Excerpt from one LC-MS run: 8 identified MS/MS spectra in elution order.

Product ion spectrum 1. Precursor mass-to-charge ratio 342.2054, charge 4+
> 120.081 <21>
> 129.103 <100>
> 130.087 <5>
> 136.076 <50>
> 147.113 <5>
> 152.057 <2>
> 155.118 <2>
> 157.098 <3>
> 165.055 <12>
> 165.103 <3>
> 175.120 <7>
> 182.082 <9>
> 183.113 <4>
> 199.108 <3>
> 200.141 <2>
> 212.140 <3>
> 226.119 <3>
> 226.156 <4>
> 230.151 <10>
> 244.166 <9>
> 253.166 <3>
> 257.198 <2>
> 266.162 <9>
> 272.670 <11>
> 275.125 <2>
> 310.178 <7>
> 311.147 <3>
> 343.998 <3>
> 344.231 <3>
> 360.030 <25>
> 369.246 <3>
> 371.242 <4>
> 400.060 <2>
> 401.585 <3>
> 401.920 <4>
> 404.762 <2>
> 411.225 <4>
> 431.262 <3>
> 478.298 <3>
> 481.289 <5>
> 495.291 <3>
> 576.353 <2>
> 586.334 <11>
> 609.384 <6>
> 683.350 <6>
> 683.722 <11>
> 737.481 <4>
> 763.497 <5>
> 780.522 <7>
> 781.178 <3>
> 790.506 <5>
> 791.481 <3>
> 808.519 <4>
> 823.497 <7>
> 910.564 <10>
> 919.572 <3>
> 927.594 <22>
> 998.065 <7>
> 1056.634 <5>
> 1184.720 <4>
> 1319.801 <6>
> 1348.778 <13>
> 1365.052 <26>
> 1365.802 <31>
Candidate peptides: {"HKSKKKAFTKY": "99%"}
Peak annotations:
mz,ion
120.081,imm. F
136.076,imm. Y
182.082,y1
266.162,b2
310.178,y2
344.231,int KSK
369.246,b6^2
404.762,b7^2
411.225,y3
478.298,b8^2
481.289,b4
609.384,b5
737.481,b6
780.522,a7
790.506,b7-18
808.519,b7
1056.634,b9
1184.720,b10
1365.802,prec

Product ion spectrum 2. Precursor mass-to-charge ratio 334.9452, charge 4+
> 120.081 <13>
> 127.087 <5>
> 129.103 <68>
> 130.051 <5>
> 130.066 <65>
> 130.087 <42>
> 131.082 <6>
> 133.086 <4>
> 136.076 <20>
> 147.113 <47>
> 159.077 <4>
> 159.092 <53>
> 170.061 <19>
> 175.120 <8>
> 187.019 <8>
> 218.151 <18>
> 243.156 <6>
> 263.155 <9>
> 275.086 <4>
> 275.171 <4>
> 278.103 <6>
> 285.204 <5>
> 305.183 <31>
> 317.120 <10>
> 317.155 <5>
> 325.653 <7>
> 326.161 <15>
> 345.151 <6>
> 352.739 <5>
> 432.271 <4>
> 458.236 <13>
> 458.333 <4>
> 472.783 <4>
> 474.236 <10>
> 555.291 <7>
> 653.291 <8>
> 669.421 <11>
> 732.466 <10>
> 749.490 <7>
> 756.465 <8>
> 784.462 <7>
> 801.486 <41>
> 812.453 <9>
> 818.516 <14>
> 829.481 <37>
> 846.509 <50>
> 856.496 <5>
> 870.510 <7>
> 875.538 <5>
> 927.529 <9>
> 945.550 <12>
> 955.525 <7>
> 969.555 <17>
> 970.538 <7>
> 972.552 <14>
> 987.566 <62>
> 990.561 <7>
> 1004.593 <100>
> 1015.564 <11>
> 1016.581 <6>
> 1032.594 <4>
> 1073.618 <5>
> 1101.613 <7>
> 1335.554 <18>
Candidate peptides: {"RKRKYNWSAK": "99%"}
Peak annotations:
mz,ion
129.103,y1-18
130.087,y1-17
136.076,imm. Y
147.113,y1
159.092,imm. W
218.151,y2
285.204,b2
305.183,y3
474.236,y4-17
732.466,b5
818.516,a6
829.481,b6-17
846.509,b6
1004.593,a7
1015.564,b7-17
1032.594,b7
1101.613,b8-18

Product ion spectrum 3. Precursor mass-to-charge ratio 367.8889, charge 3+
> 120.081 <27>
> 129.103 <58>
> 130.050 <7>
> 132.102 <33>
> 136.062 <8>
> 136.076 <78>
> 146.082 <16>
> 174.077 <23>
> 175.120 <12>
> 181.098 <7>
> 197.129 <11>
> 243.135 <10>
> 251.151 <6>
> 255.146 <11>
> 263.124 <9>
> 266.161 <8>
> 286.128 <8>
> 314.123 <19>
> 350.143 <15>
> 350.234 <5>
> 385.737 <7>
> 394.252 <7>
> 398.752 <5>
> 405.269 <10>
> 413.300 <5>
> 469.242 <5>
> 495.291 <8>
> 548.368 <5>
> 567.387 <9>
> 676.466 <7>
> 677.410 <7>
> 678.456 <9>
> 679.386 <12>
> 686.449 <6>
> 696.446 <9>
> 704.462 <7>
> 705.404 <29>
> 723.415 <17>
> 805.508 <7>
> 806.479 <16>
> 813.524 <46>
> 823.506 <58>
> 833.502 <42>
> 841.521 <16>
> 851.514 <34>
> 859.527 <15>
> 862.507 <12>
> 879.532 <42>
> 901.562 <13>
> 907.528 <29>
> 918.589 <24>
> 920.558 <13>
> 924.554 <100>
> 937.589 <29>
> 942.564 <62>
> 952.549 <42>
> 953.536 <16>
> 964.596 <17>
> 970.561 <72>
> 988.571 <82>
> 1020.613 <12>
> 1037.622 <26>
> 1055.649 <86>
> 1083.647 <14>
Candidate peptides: {"HKKRKYEL": "99%"}
Peak annotations:
mz,ion
132.102,y1
136.076,imm. Y
243.135,y2-18
266.161,b2
394.252,b3
413.300,int KKR
678.456,b5
813.524,a6
823.506,b6-18
841.521,b6
942.564,a7
952.549,b7-18
953.536,b7-17
964.596,y7
970.561,b7

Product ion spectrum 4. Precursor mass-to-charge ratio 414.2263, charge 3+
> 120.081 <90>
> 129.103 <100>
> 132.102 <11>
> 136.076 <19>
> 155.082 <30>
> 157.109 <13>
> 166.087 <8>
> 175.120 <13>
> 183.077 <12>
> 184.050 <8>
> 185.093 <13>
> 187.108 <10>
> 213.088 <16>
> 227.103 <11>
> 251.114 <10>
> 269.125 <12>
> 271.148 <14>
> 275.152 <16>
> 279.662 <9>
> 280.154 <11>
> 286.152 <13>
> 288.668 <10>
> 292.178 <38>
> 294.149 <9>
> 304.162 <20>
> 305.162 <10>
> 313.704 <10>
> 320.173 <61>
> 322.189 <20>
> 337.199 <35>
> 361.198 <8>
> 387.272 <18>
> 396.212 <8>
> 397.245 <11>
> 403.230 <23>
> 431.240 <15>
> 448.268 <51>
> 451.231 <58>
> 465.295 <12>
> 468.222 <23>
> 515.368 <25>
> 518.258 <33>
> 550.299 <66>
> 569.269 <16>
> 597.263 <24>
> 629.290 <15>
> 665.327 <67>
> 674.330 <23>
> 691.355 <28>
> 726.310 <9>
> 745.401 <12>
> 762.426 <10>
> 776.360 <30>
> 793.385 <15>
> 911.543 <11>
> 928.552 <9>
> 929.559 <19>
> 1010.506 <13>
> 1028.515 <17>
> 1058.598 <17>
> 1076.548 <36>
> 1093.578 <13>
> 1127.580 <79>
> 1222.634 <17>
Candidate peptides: {"(pyro)-QAEREEKRVL": "90%"}
Peak annotations:
mz,ion
132.102,y1
155.082,a2
183.077,b2
313.704,y5-18^2
387.272,y3
468.222,b4
515.368,y4
569.269,a5
597.263,b5
726.310,b6
911.543,y7-18
929.559,y7
1010.506,b8
1058.598,y8
Probably mixed in: RYKQDVERF, 3+, precursor 414.22. Ions: y1 166.087, b2 320.173, y2 322.189, b3 448.268, y3 451.231, y4 550.299, y5 665.327, b5 691.355, y6 793.385

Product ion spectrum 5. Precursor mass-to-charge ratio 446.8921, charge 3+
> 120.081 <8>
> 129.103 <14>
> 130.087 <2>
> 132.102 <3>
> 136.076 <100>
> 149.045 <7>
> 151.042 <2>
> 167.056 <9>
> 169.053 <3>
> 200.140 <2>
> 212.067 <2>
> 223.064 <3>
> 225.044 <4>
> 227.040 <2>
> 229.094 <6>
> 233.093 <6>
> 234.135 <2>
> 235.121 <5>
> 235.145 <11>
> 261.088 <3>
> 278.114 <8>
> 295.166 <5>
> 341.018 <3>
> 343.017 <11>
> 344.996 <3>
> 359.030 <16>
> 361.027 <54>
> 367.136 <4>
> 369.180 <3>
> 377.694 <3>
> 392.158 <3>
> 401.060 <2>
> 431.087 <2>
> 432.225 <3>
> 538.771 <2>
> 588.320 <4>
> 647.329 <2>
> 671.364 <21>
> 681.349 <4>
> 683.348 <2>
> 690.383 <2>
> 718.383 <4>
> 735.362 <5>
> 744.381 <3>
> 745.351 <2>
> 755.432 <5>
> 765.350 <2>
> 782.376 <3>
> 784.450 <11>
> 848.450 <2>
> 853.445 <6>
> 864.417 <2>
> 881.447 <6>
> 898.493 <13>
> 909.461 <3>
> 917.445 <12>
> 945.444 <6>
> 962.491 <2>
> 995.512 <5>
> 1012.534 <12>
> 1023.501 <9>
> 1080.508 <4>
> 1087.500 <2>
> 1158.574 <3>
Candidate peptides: {"VYNNIM(ox)RHYL": "99%"}
Peak annotations:
mz,ion
132.102,y1
136.076,imm. Y
235.145,a2
295.166,y2
392.158,int YNN
432.225,y3
538.771,y8^2
671.364,y5-64
735.362,y5
784.450,y6-64
848.450,y6
898.493,y7-64
962.491,y7
1012.534,y8-64

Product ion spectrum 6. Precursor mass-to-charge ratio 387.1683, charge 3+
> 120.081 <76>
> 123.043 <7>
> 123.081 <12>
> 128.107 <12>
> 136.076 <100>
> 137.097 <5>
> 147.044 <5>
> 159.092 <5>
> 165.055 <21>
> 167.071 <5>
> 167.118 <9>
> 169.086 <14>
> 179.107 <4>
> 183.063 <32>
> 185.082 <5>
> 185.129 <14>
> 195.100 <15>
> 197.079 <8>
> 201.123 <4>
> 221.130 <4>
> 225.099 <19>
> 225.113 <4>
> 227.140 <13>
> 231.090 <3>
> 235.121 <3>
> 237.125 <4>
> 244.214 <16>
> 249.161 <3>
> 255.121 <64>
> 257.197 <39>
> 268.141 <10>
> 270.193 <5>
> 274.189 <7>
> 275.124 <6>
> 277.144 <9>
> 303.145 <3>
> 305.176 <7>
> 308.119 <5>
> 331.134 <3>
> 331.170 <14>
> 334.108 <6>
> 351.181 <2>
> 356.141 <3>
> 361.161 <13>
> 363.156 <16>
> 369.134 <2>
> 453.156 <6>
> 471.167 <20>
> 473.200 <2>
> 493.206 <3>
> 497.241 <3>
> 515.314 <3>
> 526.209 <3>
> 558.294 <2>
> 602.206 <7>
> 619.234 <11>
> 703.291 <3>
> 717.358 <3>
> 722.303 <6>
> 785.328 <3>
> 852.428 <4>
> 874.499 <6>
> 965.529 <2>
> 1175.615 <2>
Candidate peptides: {"HSMDMKFTY": "95%"}
Peak annotations:
mz,ion
120.081,imm. F
136.076,imm. Y
225.099,b2
334.108,int SMD
356.141,b3
453.156,b4-18
471.167,b4
558.294,y4
602.206,b5

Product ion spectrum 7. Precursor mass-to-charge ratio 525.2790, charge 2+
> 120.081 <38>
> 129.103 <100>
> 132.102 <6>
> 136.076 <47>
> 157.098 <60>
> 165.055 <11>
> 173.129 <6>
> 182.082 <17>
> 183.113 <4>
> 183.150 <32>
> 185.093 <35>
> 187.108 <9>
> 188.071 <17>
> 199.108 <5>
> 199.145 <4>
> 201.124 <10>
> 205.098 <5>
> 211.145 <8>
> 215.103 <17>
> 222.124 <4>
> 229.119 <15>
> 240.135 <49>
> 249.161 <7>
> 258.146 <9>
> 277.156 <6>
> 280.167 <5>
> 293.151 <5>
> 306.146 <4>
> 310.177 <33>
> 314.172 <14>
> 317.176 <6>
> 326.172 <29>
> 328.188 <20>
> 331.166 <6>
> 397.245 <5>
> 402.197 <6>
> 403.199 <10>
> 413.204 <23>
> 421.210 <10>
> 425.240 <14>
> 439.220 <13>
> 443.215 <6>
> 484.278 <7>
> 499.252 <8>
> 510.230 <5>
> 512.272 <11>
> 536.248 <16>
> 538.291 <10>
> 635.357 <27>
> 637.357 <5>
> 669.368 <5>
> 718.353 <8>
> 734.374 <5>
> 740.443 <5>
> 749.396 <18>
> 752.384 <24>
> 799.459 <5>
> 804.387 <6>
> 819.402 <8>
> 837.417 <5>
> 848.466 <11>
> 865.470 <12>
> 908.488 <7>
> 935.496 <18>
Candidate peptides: {"SPIDVVEKY": "99%"}
Peak annotations:
mz,ion
136.076,imm. Y
157.098,a2
182.082,y1
185.093,b2
280.167,b3-18
293.151,y2-17
310.177,y2
314.172,int DVV
326.172,int PID
328.188,int IDV
413.204,b4
421.210,y3-18
425.240,int PIDV
439.220,y3
443.215,int DVVE
484.278,a5
512.272,b5
538.291,y4
637.357,y5
734.374,y6-18
752.384,y6
865.470,y7

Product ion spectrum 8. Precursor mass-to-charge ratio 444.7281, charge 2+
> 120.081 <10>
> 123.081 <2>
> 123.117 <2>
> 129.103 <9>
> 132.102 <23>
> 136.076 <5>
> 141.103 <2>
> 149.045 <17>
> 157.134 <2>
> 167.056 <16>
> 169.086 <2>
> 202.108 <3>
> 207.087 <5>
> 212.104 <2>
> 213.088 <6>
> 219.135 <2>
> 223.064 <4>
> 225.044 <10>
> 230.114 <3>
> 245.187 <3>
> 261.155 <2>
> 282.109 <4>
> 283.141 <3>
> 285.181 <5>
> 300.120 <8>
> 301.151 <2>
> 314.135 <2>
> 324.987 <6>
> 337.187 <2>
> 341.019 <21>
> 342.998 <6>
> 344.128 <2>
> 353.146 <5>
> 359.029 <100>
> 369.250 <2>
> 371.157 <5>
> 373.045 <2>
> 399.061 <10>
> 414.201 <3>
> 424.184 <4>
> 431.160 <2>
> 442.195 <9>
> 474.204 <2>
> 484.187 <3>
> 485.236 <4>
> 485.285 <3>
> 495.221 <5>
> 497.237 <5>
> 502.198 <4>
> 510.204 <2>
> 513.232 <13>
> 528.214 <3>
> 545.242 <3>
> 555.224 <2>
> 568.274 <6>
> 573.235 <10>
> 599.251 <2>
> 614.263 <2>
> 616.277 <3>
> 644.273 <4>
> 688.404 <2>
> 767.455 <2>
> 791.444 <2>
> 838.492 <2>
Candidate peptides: {"MPDSAAALL": "90%"}
Peak annotations:
mz,ion
132.102,y1
245.187,y2
344.128,b3
369.250,y4-18
431.160,b4
474.204,a5
484.187,b5-18
502.198,b5
545.242,a6
555.224,b6-18
573.235,b6
616.277,a7
644.273,b7

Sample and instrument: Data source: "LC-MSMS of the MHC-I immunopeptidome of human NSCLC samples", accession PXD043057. Sample source (organism): Homo sapiens. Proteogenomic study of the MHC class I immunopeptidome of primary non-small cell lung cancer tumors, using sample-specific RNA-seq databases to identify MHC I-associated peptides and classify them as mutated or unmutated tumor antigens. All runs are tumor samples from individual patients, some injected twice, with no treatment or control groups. The sample: material: lung tumor tissue; clinical group: non-small cell lung carcinoma; extract: MHC class I immunoprecipitation (W6/32), eluted peptides. No enzymatic digestion preceded the measurement of these peptides. Mass spectrometer: orbitrap.